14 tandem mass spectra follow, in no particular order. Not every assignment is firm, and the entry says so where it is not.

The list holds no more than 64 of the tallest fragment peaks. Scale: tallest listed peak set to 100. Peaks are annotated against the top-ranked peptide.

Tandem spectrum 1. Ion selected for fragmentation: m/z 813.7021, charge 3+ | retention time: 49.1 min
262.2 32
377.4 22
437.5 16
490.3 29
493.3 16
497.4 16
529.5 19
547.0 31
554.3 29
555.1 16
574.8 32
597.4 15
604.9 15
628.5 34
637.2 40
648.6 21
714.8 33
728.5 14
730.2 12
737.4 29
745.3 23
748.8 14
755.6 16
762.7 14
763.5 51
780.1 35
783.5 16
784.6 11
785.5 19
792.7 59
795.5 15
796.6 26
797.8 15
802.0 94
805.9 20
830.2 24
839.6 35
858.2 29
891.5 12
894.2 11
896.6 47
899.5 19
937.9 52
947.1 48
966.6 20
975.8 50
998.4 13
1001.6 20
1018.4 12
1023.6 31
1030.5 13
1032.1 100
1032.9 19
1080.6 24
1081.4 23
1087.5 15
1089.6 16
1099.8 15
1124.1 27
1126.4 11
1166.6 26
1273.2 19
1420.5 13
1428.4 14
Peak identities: 262.2 = y2, 490.3 = y4, 763.5 = y7, 1126.4 = y10, 637.2 = y11^2, 1166.6 = b10, 714.8 = b12^2, 896.6 = b15^2, 947.1 = b16^2, 975.8 = b17^2, 1032.1 = b18^2, 1089.6 = b19^2, 628.5 = y11-H2O^2, 574.8 = b10-H2O^2, 830.2 = b14-H2O^2, 966.6 = b17-H2O^2, 1080.6 = b19-H2O^2, 1124.1 = b20-H2O^2, 597.4 = a6, 648.6 = b11-H2O^2 or y6
Proposed sequence: FGVAHIYNTYFDTM[Oxidation]DTGLN[Deamidated]SR (confidence 0.98)
Molecular formula: C108H155N27O36S | Precursor error: -0.2 ppm | Bond coverage: 9 of 20 | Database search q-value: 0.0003

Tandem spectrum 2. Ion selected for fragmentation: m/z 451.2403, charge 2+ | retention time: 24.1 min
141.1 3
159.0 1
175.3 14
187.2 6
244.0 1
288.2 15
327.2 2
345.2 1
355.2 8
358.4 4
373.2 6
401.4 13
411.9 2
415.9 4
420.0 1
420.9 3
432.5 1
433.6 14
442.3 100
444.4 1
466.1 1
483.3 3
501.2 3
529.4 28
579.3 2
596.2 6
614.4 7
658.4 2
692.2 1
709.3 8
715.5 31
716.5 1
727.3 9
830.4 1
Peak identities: 175.3 = y1, 288.2 = y2, 401.4 = y3, 529.4 = y4, 715.5 = y6, 358.4 = y6^2, 415.9 = y7^2, 187.2 = b2, 373.2 = b4, 501.2 = b5, 614.4 = b6, 727.3 = b7, 355.2 = b4-H2O, 483.3 = b5-H2O, 596.2 = b6-H2O, 709.3 = b7-H2O, 442.3 = precursor-H2O^2, 716.5 = y6 iso1
Proposed sequence: AN[Deamidated]GEQLLR (confidence 0.98)
Molecular formula: C37H64N12O14 | Precursor error: -0.5 ppm | Bond coverage: 6 of 7 | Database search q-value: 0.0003

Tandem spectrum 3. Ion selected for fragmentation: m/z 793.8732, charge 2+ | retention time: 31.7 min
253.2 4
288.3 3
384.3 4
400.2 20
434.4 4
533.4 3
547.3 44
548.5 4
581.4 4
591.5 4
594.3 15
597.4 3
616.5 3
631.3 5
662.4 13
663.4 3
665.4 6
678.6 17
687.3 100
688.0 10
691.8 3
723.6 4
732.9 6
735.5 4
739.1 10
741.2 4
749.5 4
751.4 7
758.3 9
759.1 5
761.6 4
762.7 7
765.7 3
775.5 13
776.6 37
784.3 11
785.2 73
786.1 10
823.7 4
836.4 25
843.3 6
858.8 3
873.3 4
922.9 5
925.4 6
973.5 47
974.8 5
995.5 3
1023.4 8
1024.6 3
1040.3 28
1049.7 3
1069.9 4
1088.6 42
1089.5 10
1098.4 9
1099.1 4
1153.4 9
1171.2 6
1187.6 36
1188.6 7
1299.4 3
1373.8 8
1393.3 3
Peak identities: 434.4 = y4, 547.3 = y5, 662.4 = y6, 836.4 = y7, 973.5 = y8, 1088.6 = y9, 1187.6 = y10, 594.3 = y10^2, 1373.8 = y11, 687.3 = y11^2, 400.2 = b3, 751.4 = b6, 925.4 = b7, 1040.3 = b8, 1153.4 = b9, 678.6 = y11-H2O^2, 597.4 = b5-NH3, 1023.4 = b8-NH3, 785.2 = precursor-H2O^2, 548.5 = y5 iso1, 663.4 = y6 iso1, 1089.5 = y9 iso1, 1188.6 = y10 iso1
Proposed sequence: NVWVDHC[Propionamide]DLSATR (confidence 0.90)
Molecular formula: C67H103N21O22S | Precursor error: +0.7 ppm | Bond coverage: 8 of 12 | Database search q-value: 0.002

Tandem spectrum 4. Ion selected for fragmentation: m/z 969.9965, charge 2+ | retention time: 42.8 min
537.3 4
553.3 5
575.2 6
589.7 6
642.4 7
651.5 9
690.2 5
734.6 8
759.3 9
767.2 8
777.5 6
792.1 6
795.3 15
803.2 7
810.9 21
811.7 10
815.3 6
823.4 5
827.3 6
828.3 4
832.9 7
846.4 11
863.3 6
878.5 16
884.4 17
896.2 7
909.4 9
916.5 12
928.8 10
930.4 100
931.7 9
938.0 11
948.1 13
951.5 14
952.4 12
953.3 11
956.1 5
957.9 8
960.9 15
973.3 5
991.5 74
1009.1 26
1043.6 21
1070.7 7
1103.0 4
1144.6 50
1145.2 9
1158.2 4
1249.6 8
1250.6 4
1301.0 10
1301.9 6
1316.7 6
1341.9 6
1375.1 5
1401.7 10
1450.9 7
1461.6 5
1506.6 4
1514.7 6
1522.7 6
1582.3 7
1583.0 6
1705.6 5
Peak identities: 930.4 = y9, 1043.6 = y10, 1144.6 = y11, 1401.7 = y14, 795.3 = b8, 896.2 = b9, 815.3 = y8-H2O, 777.5 = b8-H2O, 878.5 = b9-H2O, 991.5 = b10-H2O, 1249.6 = b12-NH3, 960.9 = precursor-H2O^2, 1250.6 = b12-NH3 iso1
Proposed sequence: SSYQ[Deamidated]ATGVTLPC[Carbamidomethyl]GAIITAK (confidence 0.80)

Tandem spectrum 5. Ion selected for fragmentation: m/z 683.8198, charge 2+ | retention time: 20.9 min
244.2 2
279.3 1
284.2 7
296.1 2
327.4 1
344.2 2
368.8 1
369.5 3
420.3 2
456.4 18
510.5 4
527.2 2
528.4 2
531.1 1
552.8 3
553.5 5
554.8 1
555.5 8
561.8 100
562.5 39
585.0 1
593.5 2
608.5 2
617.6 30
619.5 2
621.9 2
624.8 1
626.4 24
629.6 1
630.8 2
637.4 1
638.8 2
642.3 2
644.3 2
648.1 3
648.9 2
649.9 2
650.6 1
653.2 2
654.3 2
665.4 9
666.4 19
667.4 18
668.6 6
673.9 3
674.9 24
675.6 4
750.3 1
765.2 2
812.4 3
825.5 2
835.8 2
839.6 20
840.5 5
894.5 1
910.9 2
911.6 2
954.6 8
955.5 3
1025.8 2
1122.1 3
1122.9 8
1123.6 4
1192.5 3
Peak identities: 369.5 = y3, 456.4 = y4, 555.5 = y5, 839.6 = y8, 420.3 = y8^2, 954.6 = y9, 1122.9 = y11, 561.8 = y11^2, 626.4 = y12^2, 812.4 = b8, 911.6 = b9, 617.6 = y12-H2O^2, 510.5 = b5-H2O, 674.9 = precursor-H2O^2, 840.5 = y8 iso1, 955.5 = y9 iso1
Proposed sequence: DQ[Deamidated]PADGNLVSGHR (confidence 0.70) / DQPADGN[Deamidated]LVSGHR (confidence 0.15)

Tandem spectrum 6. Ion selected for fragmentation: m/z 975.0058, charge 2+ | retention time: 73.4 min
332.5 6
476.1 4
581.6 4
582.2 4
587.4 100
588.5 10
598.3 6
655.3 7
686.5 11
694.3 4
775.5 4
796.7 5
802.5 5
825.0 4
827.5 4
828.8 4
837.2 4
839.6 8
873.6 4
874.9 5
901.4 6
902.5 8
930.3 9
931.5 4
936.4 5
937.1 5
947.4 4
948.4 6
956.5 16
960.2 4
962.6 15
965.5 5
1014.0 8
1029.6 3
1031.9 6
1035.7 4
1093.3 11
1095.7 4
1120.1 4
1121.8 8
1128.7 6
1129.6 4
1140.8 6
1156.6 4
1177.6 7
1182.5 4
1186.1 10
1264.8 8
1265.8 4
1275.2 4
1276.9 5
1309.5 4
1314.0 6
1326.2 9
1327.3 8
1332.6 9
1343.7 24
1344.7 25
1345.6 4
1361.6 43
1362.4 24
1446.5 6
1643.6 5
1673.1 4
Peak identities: 587.4 = y6, 686.5 = y7, 902.5 = y9, 839.6 = y17^2, 598.3 = b7-H2O, 655.3 = b8-H2O, 802.5 = b9-H2O, 1029.6 = b11-H2O, 1344.7 = b14-H2O, 588.5 = y6 iso1
Proposed sequence: TVAGSSLGFNIDTVPNTGAK (confidence 0.85)
Molecular formula: C84H137N23O30 | Precursor error: +3.5 ppm | Bond coverage: 4 of 19

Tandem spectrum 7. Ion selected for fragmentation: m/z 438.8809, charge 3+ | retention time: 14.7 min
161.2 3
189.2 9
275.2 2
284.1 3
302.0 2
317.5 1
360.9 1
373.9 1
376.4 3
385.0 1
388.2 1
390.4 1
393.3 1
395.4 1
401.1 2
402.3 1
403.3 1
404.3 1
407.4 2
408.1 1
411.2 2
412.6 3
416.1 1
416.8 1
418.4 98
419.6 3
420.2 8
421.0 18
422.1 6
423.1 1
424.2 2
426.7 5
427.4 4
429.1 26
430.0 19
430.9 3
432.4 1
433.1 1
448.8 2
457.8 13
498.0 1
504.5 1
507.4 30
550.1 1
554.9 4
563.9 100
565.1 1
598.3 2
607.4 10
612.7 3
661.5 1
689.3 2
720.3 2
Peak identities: 275.2 = y3, 720.3 = y7, 429.1 = y8^2, 457.8 = y9^2, 507.4 = y10^2, 563.9 = y11^2, 376.4 = y11^3, 607.4 = y12^2, 189.2 = b2, 420.2 = y8-H2O^2, 554.9 = y11-H2O^2, 284.1 = b3-H2O, 161.2 = a2
Proposed sequence: TSLVGHSENN[Deamidated]GAK (confidence 0.95)
Molecular formula: C53H87N17O22 | Precursor error: -0.2 ppm | Bond coverage: 7 of 12 | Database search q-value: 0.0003

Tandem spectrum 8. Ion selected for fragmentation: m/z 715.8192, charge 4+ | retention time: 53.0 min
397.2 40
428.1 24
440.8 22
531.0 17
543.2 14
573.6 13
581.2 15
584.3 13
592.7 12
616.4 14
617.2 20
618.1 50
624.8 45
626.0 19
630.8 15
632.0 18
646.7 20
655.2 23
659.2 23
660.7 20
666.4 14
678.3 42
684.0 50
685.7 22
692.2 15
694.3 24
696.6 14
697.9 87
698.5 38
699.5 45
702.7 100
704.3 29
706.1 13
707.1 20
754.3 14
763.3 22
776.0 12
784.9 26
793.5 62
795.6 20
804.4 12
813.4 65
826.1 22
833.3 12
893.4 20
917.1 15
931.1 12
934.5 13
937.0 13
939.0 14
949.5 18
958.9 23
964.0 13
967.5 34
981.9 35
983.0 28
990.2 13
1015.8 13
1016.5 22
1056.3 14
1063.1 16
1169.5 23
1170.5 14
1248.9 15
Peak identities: 581.2 = y4, 793.5 = y6, 397.2 = y6^2, 440.8 = y7^2, 967.5 = y8, 784.9 = y13^2, 813.4 = y14^2, 428.1 = b4, 763.3 = b7, 646.7 = b12^2, 833.3 = b15^2, 949.5 = y8-H2O, 981.9 = b18-H2O^2
Proposed sequence: AIGWSFTTQNEGPEM[Oxidation]DISSPDFVC[Carbamidomethyl]R (confidence 0.85)
Molecular formula: C123H182N32O43S2 | Precursor error: -0.1 ppm | Bond coverage: 9 of 24 | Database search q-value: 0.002

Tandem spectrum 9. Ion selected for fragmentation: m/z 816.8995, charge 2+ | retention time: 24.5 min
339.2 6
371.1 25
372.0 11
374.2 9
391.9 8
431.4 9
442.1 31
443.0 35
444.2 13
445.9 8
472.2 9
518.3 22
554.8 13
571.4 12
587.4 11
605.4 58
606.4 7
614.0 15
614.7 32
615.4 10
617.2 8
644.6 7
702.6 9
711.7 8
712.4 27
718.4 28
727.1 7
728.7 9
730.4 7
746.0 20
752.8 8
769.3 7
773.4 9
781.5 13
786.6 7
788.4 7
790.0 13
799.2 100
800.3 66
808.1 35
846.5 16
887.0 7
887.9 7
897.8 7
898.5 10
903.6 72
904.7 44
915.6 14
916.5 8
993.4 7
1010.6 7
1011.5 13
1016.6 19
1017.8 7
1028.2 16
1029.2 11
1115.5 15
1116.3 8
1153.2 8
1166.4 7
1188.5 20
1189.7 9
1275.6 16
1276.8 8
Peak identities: 374.2 = y3, 431.4 = y4, 518.3 = y5, 605.4 = y6, 718.4 = y7, 846.5 = y8, 903.6 = y9, 1016.6 = y10, 1188.5 = y12, 1275.6 = y13, 746.0 = y16^2, 781.5 = y17^2, 617.2 = b8, 730.4 = b9, 915.6 = b11, 1115.5 = b13, 587.4 = y6-H2O, 712.4 = b9-H2O, 769.3 = b10-H2O, 898.5 = b11-NH3, 1010.6 = b12-H2O, 1011.5 = b12-NH3, 808.1 = precursor-H2O^2, 606.4 = y6 iso1, 904.7 = y9 iso1, 916.5 = b11 iso1, 1017.8 = y10 iso1, 1276.8 = y13 iso1
Proposed sequence: AAGSASGN[Deamidated]IGQLSSGQAR (confidence 0.98)
Molecular formula: C64H109N23O27 | Precursor error: -1.1 ppm | Bond coverage: 12 of 17 | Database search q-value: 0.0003

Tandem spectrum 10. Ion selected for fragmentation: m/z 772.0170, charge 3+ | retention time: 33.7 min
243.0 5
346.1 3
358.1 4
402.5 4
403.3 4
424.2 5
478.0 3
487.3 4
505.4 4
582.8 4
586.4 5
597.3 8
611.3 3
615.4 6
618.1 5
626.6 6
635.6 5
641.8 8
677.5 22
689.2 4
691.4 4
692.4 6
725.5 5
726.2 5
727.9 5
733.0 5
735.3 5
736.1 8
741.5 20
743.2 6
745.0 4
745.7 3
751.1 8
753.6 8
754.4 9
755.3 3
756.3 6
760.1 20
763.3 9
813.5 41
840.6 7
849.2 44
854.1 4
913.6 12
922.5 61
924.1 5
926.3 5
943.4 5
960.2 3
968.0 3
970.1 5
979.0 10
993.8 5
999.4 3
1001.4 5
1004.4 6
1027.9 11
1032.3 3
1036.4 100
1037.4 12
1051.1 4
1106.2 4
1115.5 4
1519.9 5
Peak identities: 346.1 = y3, 403.3 = y4, 611.3 = y6, 726.2 = y7, 926.3 = y9, 641.8 = y12^2, 677.5 = y13^2, 741.5 = y14^2, 813.5 = y16^2, 849.2 = y17^2, 922.5 = y18^2, 979.0 = y19^2, 1036.4 = y20^2, 243.0 = b2, 358.1 = b3, 618.1 = b5, 689.2 = b6, 1032.3 = b10, 913.6 = y18-H2O^2, 943.4 = b9-H2O, 1027.9 = y20-H2O^2 or y20-NH3^2
Proposed sequence: IEDLM[Oxidation]AGSQALQDQ[Deamidated]ADAHGGNR (confidence 0.80) / IEDLM[Oxidation]AGSQALQ[Deamidated]DQADAHGGNR (confidence 0.15)

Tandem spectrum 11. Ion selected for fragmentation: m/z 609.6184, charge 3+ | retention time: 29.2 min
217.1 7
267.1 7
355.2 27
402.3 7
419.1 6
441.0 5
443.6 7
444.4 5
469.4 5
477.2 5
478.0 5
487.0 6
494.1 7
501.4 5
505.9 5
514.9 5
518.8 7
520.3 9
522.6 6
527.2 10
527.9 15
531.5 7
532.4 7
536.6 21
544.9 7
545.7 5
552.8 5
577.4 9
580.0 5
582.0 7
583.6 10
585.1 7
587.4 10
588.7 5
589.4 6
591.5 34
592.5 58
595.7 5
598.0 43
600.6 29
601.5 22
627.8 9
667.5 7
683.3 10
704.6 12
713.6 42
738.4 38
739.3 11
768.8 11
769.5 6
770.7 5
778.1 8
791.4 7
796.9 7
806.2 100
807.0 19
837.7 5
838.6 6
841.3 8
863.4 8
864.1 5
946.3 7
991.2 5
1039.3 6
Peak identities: 738.4 = y6, 520.3 = y9^2, 627.8 = y11^2, 713.6 = y13^2, 806.2 = y15^2, 863.4 = y16^2, 217.1 = b2, 402.3 = b4, 667.5 = b13^2, 477.2 = y4-NH3, 704.6 = y13-H2O^2, 536.6 = b11-H2O^2 or b11-NH3^2, 739.3 = y6 iso1
Proposed sequence: TDGQGNSKDSVQ[Deamidated]DSFIK (confidence 0.98)
Molecular formula: C75H119N21O32 | Precursor error: +0.2 ppm | Bond coverage: 7 of 16 | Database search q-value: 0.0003

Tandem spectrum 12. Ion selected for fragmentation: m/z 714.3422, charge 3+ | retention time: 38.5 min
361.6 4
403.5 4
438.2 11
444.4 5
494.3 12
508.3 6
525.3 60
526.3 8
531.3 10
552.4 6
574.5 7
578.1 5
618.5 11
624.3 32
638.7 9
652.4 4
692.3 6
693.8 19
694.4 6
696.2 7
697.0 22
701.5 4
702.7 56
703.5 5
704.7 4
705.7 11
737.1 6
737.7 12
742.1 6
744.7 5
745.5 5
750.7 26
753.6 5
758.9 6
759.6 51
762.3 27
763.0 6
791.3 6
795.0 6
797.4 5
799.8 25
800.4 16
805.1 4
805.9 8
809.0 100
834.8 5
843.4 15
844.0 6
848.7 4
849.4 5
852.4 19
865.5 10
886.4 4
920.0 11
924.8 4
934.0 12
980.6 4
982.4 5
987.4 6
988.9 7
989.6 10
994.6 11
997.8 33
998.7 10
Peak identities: 438.2 = y3, 525.3 = y4, 624.3 = y5, 865.5 = y7, 994.6 = y8, 762.3 = y13^2, 805.9 = y14^2, 531.3 = b4, 618.5 = b5, 886.4 = b8, 987.4 = b9, 494.3 = b9^2, 574.5 = b10^2, 638.7 = b11^2, 702.7 = b12^2, 759.6 = b13^2, 809.0 = b14^2, 852.4 = b15^2, 934.0 = b16^2, 920.0 = y16-H2O^2, 997.8 = y17^2 or b17^2, 526.3 = y4 iso1
Proposed sequence: FHFVSPGNTC[Carbamidomethyl]Q[Deamidated]QIVSYQK (confidence 0.85) / FHFVSPGNTC[Carbamidomethyl]QQ[Deamidated]IVSYQK (confidence 0.15)
Molecular formula: C96H141N25O29S | Precursor error: -0.0 ppm | Bond coverage: 11 of 17 | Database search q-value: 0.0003

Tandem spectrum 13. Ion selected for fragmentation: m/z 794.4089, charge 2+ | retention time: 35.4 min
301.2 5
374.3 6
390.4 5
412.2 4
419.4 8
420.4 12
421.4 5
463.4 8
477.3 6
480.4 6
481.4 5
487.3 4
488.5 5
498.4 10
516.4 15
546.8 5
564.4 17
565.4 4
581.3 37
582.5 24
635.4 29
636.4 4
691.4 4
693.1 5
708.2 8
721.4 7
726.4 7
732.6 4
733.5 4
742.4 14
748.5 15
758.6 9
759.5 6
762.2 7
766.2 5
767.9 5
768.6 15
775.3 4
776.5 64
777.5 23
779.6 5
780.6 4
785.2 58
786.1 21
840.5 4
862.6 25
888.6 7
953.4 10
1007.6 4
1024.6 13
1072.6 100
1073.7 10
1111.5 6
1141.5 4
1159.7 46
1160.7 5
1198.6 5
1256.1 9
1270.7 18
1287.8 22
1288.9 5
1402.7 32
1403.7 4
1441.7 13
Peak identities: 390.4 = y3, 477.3 = y4, 564.4 = y5, 635.4 = y6, 748.5 = y7, 862.6 = y8, 1072.6 = y10, 1159.7 = y11, 1287.8 = y12, 1402.7 = y13, 301.2 = b3, 516.4 = b5, 726.4 = b7, 840.5 = b8, 1024.6 = b10, 1198.6 = b12, 1441.7 = b14, 1270.7 = y12-NH3, 498.4 = b5-H2O, 1007.6 = b10-NH3, 785.2 = precursor-H2O^2, 565.4 = y5 iso1, 636.4 = y6 iso1, 1073.7 = y10 iso1, 1160.7 = y11 iso1, 1288.9 = y12 iso1, 1403.7 = y13 iso1
Proposed sequence: GKN[Deamidated]QSPINLASSGWK (confidence 0.90) / GKNQ[Deamidated]SPINLASSGWK (confidence 0.05)
Molecular formula: C69H110N20O23 | Precursor error: -1.3 ppm | Bond coverage: 11 of 14 | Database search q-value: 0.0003

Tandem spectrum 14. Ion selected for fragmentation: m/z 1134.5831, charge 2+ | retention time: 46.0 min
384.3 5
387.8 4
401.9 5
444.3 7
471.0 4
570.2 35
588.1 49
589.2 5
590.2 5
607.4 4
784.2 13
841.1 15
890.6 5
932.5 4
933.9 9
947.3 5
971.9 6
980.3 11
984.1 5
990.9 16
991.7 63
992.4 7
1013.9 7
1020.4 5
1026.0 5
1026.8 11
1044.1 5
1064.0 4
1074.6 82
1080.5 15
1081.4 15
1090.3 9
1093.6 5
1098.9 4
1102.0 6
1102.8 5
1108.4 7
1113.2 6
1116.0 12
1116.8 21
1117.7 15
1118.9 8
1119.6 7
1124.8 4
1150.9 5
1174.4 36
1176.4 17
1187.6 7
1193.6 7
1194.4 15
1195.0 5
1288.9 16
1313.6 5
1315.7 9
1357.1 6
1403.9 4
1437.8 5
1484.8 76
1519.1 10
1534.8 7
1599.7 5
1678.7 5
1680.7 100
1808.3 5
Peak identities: 1074.6 = y12, 1187.6 = y13, 1288.9 = y14, 1484.8 = y16, 1680.7 = y18, 841.1 = y18^2, 890.6 = y19^2, 933.9 = y20^2, 1013.9 = y21^2, 401.9 = b4, 588.1 = b6, 784.2 = b8, 980.3 = b10, 1194.4 = b12, 444.3 = y5-NH3, 471.0 = b5-H2O, 570.2 = b6-H2O, 1176.4 = b12-H2O, 589.2 = b6 iso1
Proposed sequence: GN[Ammonia-loss]SC[Carbamidomethyl]SVPVPVTIPAGTVTSSGAVK (confidence 0.40)

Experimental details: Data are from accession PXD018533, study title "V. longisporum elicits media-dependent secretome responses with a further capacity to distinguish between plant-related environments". Organism of origin: Verticillium longisporum. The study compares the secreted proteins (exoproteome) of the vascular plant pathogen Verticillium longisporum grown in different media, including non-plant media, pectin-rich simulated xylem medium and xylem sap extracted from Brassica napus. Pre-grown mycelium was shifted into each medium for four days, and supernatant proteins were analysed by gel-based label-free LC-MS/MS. Sample details: strain: Vl43; material: culture supernatant (exoproteome); medium: simulated xylem medium; time: 4 days in test medium after 4 days pre-culture. The proteins were cleaved with trypsin. MS2 spectra: CID, acquired on LTQ Orbitrap Velos. Fragment masses are of low resolution, good to about 0.5 m/z.